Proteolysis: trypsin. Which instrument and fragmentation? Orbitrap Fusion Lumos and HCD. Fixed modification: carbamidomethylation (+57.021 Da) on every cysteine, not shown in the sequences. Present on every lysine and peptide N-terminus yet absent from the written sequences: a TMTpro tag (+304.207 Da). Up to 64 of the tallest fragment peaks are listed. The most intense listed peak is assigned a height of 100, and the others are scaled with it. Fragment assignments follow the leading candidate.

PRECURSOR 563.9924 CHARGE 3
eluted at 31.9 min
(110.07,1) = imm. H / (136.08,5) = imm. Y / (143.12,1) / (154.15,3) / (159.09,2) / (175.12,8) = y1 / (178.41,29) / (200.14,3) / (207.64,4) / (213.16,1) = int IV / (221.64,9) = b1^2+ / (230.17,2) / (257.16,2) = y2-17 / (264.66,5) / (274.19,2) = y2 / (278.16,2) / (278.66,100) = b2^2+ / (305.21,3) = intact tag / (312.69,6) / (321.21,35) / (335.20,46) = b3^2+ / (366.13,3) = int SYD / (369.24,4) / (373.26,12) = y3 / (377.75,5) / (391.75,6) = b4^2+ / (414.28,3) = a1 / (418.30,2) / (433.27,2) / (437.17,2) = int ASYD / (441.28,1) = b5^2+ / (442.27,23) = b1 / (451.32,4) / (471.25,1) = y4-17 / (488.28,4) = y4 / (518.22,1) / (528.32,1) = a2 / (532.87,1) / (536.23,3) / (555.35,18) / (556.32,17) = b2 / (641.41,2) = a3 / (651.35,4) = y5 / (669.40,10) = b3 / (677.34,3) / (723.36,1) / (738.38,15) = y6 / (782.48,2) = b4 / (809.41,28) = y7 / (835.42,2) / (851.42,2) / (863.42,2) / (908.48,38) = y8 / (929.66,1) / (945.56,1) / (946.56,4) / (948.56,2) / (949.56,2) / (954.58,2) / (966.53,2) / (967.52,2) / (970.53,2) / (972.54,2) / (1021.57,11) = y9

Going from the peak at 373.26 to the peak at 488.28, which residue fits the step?
The interval measures 115.02 and matches aspartate (D), residue mass 115.03.

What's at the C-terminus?
R, that is, arginine.

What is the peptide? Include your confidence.
HNLIVASYDVVR, high, 99%

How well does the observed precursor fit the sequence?
The expected m/z is 563.9918, making the error +1.1 ppm.